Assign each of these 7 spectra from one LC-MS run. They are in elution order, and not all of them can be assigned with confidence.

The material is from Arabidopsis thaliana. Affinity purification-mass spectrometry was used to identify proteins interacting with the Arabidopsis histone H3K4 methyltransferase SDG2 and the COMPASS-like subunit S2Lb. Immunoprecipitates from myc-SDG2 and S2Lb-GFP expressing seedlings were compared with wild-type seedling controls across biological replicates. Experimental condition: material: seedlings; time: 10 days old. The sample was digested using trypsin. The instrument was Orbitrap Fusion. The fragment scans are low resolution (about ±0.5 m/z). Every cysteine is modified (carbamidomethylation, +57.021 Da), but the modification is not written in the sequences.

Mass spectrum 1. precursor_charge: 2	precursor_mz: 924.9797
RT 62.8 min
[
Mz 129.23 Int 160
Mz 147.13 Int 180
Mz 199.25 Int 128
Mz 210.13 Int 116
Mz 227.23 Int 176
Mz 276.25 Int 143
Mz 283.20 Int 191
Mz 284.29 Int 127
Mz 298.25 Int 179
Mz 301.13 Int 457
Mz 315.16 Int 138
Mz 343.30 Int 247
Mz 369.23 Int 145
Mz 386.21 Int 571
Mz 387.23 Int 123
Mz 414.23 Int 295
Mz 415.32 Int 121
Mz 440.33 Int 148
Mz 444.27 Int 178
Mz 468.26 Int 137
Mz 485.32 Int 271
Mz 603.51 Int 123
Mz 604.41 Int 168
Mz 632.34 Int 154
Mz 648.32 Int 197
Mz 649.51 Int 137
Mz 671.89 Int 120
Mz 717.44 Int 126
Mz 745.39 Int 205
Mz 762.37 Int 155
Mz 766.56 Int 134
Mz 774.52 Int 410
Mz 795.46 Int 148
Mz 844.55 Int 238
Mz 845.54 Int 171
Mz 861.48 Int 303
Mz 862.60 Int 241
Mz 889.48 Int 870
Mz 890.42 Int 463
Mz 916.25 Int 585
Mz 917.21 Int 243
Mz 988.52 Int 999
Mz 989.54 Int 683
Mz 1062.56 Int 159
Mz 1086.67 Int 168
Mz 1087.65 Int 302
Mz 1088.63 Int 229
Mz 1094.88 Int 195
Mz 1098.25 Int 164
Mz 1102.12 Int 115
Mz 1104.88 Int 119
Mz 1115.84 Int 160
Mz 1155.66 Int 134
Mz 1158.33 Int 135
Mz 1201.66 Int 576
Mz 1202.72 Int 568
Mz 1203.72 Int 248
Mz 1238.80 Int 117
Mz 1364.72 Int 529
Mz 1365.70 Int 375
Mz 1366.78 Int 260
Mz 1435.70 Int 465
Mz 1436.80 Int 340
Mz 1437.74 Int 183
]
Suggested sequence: VSNIAYNVVN[+0.9840]GICTPVK (99%)
Modifications: deamidation on N10
Calculated monoisotopic mass: 1847.9451 Da
Mass error: -0.2 ppm
Precursor neutral mass: 1847.945 Da
Fragment ions: 129.23 = y1-H2O; 147.13 = y1; 283.20 = b3-H2O; 301.13 = b3; 343.30 = y3; 414.23 = b4; 444.27 = y4; 468.26 = b5-NH3; 485.32 = b5; 604.41 = y5; 648.32 = b6; 717.44 = y6; 745.39 = b7-NH3; 762.37 = b7; 774.52 = y7; 844.55 = b8-NH3; 861.48 = b8; 889.48 = y8; 890.42 = y8 13C; 916.25 = precursor-H2O++; 988.52 = y9; 989.54 = y9 13C; 1087.65 = y10; 1088.63 = y10 13C; 1201.66 = y11; 1364.72 = y12; 1365.70 = y12 13C; 1435.70 = y13; 1436.80 = y13 13C

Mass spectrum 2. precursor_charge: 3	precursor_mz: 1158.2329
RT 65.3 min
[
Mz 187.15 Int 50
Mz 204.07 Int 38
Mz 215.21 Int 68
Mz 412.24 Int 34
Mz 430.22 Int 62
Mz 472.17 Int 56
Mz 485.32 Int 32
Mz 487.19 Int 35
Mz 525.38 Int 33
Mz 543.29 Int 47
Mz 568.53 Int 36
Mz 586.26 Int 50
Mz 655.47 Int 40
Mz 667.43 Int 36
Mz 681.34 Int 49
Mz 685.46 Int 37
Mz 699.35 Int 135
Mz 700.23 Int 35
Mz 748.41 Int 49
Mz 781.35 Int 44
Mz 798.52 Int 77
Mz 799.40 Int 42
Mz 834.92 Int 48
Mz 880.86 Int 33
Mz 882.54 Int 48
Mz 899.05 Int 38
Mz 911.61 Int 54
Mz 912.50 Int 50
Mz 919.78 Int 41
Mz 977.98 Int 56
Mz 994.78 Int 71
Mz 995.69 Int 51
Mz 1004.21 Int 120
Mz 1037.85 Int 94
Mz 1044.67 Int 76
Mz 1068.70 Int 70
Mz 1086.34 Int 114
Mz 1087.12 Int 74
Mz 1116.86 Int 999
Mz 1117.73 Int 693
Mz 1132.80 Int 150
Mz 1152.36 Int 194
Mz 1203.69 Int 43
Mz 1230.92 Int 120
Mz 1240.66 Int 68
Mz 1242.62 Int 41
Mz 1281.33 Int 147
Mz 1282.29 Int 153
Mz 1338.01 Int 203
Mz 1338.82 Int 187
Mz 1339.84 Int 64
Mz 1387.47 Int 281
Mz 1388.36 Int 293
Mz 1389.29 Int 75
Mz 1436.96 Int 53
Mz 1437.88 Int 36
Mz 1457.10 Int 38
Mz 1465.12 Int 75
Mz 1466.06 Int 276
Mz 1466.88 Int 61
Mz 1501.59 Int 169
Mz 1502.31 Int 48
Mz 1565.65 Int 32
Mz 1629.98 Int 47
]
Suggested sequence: ITEQAGVVLTLDPKPIEGDWN[+0.9840]GAGCHTNYSTK (50%); ITEQAGVVLTLDPKPIEGDWNGAGCHTN[+0.9840]YSTK (20%); ITEQAGVVLTLDPKPIEGDWNGAGCHTNYSTK at M+1 (15%)
Precursor neutral mass: 3471.677 Da
Fragment ions, assuming the first: 187.15 = a2; 215.21 = b2; 472.17 = b4; 525.38 = b5-H2O; 543.29 = b5; 681.34 = b7-H2O; 699.35 = b7; 700.23 = b7 13C; 798.52 = b8; 799.40 = b8 13C; 834.92 = y15++; 911.61 = b9; 994.78 = b10-H2O; 995.69 = b10-H2O 13C; 1004.21 = y18++; 1068.70 = y19++; 1116.86 = y20++; 1152.36 = precursor-H2O+++; 1203.69 = b23++; 1230.92 = y22++; 1240.66 = b12; 1281.33 = y23++; 1338.01 = y24++ or b13; 1387.47 = y25++; 1466.06 = y27++ or b14; 1501.59 = y28++; 1565.65 = y29++; 1629.98 = y30++

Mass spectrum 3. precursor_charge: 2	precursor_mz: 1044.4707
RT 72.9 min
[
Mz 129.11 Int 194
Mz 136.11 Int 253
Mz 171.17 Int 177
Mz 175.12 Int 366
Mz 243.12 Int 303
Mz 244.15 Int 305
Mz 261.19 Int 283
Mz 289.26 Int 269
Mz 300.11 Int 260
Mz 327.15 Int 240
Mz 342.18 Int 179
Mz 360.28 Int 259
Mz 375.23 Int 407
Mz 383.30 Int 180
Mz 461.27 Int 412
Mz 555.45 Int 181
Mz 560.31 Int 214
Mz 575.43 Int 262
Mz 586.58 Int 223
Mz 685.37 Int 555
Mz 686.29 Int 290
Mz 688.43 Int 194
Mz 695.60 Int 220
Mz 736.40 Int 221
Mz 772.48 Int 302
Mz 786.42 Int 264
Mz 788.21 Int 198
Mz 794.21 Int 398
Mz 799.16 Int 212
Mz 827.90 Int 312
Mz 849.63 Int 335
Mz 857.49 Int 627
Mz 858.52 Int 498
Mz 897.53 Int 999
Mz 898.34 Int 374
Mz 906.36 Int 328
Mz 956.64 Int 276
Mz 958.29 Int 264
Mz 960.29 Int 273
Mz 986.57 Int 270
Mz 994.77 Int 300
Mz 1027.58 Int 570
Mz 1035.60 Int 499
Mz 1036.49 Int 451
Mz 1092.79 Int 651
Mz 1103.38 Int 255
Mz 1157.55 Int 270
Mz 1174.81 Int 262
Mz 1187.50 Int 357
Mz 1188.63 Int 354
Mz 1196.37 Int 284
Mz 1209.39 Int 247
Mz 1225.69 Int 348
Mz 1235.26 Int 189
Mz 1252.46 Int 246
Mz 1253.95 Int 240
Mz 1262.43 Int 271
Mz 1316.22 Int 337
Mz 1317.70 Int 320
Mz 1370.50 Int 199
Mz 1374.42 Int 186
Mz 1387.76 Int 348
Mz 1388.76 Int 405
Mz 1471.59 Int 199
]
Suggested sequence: [+42.0106]-AFNPTQAEETYSM[+15.9949]VTANR (85%)
Modifications: acetylation on the N-terminus and oxidation on M13
Calculated monoisotopic mass: 2086.9266 Da
Mass error: +0.1 ppm
Precursor neutral mass: 2086.927 Da
Fragment ions: 136.11 = Imm-Y; 175.12 = y1; 243.12 = b2-H2O; 261.19 = b2; 289.26 = y2; 342.18 = y3-H2O; 360.28 = y3; 375.23 = b3; 461.27 = y4; 555.45 = b5-H2O; 560.31 = y5; 772.48 = b7; 794.21 = y7; 857.49 = y15++; 1035.60 = precursor-H2O++; 1187.50 = y10; 1370.50 = y12-NH3; 1387.76 = y12

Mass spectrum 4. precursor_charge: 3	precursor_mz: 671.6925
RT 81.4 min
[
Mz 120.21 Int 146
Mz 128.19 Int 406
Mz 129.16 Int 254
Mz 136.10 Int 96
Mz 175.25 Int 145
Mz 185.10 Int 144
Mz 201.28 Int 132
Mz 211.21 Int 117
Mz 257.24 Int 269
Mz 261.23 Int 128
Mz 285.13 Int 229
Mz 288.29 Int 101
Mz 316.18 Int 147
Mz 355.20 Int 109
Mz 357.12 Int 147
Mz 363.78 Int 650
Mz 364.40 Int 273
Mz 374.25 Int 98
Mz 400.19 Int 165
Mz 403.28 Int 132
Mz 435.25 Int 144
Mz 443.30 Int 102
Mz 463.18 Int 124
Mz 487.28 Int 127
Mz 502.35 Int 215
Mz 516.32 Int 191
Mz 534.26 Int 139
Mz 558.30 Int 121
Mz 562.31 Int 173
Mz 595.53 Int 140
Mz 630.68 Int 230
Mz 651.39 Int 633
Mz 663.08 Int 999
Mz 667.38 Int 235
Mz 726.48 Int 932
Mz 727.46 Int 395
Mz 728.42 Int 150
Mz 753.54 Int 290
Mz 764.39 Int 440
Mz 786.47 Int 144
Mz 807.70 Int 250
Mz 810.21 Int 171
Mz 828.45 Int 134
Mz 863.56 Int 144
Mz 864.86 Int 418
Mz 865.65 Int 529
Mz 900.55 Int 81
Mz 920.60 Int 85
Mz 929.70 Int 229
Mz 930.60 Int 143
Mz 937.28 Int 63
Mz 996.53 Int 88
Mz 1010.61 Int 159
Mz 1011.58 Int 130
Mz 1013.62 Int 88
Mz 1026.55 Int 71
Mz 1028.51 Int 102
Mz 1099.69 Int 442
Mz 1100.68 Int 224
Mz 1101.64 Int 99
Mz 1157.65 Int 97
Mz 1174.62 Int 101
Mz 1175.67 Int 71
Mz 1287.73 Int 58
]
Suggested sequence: [+42.0106]-LEDSAEVKPYIPLLNNR (85%)
Modifications: acetylation on the N-terminus
Calculated monoisotopic mass: 2012.0579 Da
Mass error: -1.1 ppm
Precursor neutral mass: 2012.056 Da
Fragment ions: 128.19 = a1; 136.10 = Imm-Y; 175.25 = y1; 257.24 = a2; 285.13 = b2; 363.78 = y6++; 400.19 = b3; 403.28 = y3; 443.30 = y11+++; 487.28 = b4; 516.32 = y4; 558.30 = b5; 726.48 = y6; 727.46 = y6 13C; 764.39 = y13++; 786.47 = b7; 807.70 = y14++; 864.86 = y15++; 929.70 = y16++; 1099.69 = y9; 1100.68 = y9 13C; 1174.62 = b10; 1175.67 = b10 13C; 1287.73 = b11

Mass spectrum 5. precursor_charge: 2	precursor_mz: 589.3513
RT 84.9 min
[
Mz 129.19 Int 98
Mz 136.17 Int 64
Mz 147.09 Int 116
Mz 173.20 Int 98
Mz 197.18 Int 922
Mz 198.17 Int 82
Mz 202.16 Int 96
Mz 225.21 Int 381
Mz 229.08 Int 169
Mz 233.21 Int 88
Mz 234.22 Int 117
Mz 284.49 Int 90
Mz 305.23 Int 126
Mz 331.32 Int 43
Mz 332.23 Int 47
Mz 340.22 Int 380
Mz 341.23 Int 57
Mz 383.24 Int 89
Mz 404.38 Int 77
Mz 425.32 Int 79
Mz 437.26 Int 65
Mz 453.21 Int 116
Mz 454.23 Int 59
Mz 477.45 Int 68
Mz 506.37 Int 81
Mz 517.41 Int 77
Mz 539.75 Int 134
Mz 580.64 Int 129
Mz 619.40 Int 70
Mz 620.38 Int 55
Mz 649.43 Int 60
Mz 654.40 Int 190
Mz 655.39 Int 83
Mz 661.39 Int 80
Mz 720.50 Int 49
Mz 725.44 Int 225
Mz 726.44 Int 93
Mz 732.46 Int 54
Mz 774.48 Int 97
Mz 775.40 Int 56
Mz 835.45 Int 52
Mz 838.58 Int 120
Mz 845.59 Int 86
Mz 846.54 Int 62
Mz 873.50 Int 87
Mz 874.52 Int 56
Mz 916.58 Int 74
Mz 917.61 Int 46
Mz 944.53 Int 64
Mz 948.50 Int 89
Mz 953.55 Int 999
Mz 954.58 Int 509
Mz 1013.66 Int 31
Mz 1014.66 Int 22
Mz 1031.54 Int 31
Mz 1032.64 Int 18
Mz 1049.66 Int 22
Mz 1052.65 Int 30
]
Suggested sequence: [+26.0157]-VVDLAHLVASK (30%)
Precursor neutral mass: 1176.688 Da
Fragment ions: 129.19 = y1-H2O; 147.09 = y1; 197.18 = a2; 225.21 = b2; 234.22 = y2; 305.23 = y3; 340.22 = b3; 404.38 = y4; 425.32 = a4; 437.26 = b8++; 453.21 = b4; 477.45 = y9++; 506.37 = b5-H2O; 517.41 = y5; 580.64 = precursor-H2O++; 654.40 = y6; 655.39 = y6 13C; 661.39 = b6; 725.44 = y7; 726.44 = y7 13C; 774.48 = b7; 775.40 = b7 13C; 838.58 = y8; 845.59 = a8; 873.50 = b8; 874.52 = b8 13C; 916.58 = a9; 944.53 = b9; 953.55 = y9; 954.58 = y9 13C; 1013.66 = b10-H2O; 1014.66 = b10-H2O 13C; 1031.54 = b10; 1032.64 = b10 13C; 1052.65 = y10

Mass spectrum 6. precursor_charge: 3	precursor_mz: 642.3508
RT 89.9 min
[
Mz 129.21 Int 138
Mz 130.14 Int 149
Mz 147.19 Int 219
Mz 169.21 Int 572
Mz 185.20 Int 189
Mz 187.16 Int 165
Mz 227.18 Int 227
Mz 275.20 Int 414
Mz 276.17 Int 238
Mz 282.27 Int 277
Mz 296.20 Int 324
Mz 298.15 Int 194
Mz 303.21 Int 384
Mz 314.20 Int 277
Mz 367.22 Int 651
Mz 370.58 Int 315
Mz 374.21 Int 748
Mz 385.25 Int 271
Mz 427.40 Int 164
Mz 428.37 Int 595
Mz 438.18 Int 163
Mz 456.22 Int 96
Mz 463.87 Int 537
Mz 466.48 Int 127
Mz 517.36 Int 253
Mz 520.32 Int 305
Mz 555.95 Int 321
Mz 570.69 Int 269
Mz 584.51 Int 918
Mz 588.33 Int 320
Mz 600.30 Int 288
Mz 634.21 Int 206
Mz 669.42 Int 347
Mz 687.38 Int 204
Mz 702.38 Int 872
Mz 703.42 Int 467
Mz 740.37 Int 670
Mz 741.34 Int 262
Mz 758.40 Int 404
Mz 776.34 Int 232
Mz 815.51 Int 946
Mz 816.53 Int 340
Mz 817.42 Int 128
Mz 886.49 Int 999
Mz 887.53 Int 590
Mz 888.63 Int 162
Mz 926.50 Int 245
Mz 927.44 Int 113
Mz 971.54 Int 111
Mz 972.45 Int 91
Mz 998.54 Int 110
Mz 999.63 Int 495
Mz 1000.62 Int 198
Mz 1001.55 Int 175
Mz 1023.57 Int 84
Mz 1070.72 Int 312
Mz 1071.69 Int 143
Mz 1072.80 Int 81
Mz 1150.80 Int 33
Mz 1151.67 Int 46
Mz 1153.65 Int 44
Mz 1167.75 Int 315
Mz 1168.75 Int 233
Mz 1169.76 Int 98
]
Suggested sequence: [+26.0157]-LYAPESAPALALNAQIEK (60%)
Precursor neutral mass: 1924.031 Da
Fragment ions: 129.21 = y1-H2O; 130.14 = y1-NH3; 147.19 = y1; 275.20 = a2; 276.17 = y2; 303.21 = b2; 374.21 = b3; 463.87 = b9++; 517.36 = y4; 520.32 = b10++; 555.95 = b11++; 584.51 = y11++; 588.33 = y5; 600.30 = b5; 669.42 = b13++; 687.38 = b6; 702.38 = y6; 703.42 = y6 13C; 740.37 = b7-H2O; 741.34 = b7-H2O 13C; 758.40 = b7; 776.34 = y15++; 815.51 = y7; 816.53 = y7 13C; 886.49 = y8; 887.53 = y8 13C; 926.50 = b9; 927.44 = b9 13C; 999.63 = y9; 1000.62 = y9 13C; 1070.72 = y10; 1071.69 = y10 13C; 1150.80 = y11-NH3; 1167.75 = y11; 1168.75 = y11 13C

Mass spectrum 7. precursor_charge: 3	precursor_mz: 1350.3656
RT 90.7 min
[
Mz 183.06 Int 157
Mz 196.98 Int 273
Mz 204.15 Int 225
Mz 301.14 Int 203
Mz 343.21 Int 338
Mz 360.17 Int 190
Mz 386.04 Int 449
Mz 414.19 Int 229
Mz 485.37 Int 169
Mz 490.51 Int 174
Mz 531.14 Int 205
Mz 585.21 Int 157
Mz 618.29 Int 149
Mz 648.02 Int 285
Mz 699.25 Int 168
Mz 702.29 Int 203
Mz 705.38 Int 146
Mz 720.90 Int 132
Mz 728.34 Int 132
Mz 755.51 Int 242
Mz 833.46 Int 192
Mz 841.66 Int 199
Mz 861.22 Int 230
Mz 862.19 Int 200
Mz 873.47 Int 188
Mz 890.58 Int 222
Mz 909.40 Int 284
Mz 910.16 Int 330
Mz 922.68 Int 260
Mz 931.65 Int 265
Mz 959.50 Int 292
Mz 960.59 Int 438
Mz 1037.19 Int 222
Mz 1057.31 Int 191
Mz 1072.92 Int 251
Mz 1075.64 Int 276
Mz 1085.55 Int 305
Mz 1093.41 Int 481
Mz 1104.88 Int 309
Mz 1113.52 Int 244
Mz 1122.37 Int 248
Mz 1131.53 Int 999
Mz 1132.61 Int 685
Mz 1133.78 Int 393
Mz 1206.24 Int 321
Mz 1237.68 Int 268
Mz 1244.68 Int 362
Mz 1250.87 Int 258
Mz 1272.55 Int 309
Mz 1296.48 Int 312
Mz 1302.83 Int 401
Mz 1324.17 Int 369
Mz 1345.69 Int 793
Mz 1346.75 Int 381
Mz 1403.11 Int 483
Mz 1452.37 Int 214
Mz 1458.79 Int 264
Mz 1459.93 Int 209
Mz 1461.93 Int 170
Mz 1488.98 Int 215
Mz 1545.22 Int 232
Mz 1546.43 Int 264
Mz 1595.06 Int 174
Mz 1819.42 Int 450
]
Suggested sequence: VSNIAYNVVN[+0.9840]GICTPVKDQSAPVYITIGDGGNIEGLATK (60%); VSNIAYNVVNGICTPVKDQSAPVYITIGDGGNIEGLATK at M+1 (15%); VSNIAYNVVNGICTPVKDQSAPVYITIGDGGN[+0.9840]IEGLATK (5%)
Precursor neutral mass: 4048.075 Da
Fragment ions, assuming the first: 301.14 = b3; 414.19 = b4 or y4-H2O; 485.37 = b5; 618.29 = y6; 833.46 = a8; 861.22 = y17++; 909.40 = y18++; 959.50 = y10; 960.59 = b9; 1075.64 = b10; 1113.52 = y12-H2O; 1131.53 = y12; 1244.68 = y13; 1272.55 = y25++; 1296.48 = b24++; 1345.69 = y14; 1346.75 = y14 13C; 1403.11 = b26++ or y27++; 1458.79 = y15; 1545.22 = y30++; 1595.06 = y31++